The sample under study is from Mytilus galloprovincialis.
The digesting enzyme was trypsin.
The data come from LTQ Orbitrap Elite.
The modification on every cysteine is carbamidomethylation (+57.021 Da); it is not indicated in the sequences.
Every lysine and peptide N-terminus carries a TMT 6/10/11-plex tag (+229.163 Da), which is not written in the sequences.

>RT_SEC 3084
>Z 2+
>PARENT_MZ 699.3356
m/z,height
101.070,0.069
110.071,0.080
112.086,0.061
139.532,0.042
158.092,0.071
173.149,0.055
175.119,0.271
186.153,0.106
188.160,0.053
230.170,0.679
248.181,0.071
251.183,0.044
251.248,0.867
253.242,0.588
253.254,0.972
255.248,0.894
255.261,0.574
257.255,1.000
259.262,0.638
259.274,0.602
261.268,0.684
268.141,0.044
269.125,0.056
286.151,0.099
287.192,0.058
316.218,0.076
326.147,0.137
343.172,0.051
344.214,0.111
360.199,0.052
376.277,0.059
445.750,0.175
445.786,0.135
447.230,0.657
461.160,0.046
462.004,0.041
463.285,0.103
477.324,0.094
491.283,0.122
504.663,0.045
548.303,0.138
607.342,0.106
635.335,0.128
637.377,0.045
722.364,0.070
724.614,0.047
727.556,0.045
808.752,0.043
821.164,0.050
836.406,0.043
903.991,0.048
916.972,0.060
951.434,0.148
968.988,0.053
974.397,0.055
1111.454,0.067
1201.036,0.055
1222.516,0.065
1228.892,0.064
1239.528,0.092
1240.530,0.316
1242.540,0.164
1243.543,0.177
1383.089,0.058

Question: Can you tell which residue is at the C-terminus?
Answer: That is arginine (R).

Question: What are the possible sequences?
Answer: GGFGSSNDSGQR, 0.99

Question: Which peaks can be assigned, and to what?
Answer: imm Q (101.070); imm R-NH3 (112.086); y1-NH3 (158.092); y1 (175.119); intact tag (230.170); y2-NH3 (286.151); b1 (287.192); a2 (316.218); y3-NH3 (343.172); b2 (344.214); y3 (360.199); y4 (447.230); a3 (463.285); b3 (491.283); b4 (548.303); a5 (607.342); b5 (635.335); b6 (722.364); b7 (836.406); b8 (951.434)